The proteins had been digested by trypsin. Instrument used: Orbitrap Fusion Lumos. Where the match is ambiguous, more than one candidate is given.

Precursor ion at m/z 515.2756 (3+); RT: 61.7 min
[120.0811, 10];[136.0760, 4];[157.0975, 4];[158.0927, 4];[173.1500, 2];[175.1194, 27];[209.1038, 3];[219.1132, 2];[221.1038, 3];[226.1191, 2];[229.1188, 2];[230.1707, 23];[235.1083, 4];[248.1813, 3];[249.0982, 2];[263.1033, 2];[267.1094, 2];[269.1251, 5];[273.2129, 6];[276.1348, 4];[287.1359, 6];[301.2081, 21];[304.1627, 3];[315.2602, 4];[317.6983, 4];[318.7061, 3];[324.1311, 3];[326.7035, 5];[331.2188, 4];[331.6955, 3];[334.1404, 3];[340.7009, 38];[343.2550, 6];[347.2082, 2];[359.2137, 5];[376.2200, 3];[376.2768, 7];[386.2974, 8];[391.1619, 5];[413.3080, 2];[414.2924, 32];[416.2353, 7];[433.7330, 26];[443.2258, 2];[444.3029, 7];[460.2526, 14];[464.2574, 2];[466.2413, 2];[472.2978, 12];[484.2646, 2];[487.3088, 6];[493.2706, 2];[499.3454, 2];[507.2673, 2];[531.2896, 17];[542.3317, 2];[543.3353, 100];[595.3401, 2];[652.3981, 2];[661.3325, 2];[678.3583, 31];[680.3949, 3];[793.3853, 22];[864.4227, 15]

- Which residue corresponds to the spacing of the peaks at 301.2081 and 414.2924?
  Difference 113.0843, in line with leucine or isoleucine (L/I) (residue mass 113.0841).

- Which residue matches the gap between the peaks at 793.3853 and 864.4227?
  The residue matching the gap of 71.0374 is alanine (A), residue mass 71.0371.

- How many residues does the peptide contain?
  Residues: 12.

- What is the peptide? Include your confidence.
  [TMT6plex]-AIEHADFAGVER
ID confidence: 99%

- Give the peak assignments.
  Imm-F 120.0811
int(GV) 157.0975
y1-NH3 158.0927
y1 175.1194
int(HA) 209.1038
int(FA) 219.1132
int(VE) 229.1188
cleaved tag 230.1707
int(DF-CO) 235.1083
int(EH-H2O) 249.0982
int(DF) 263.1033
int(EH) 267.1094
a1 273.2129
int(FAG) 276.1348
y2-NH3 287.1359
b1 301.2081
y2 304.1627
int(HAD) 324.1311
b4-H2O++ 331.6955
int(ADF) 334.1404
b4++ 340.7009
b5++ 376.2200
a2 386.2974
int(DFAG) 391.1619
b2 414.2924
b6++ 433.7330
y4-NH3 443.2258
y4 460.2526
b7++ 507.2673
y5 531.2896
b3 543.3353
a4 652.3981
y6-NH3 661.3325
y6 678.3583
b4 680.3949
y7 793.3853
y8 864.4227

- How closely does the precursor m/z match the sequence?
  The error is +3.6 ppm, given a calculated m/z of 515.2737.

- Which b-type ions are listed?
  b1, b2, b3, b4, b5, b6 and b7.

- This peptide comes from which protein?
  T-complex protein 1 subunit beta (Cct2, P80314), residues 311 to 322.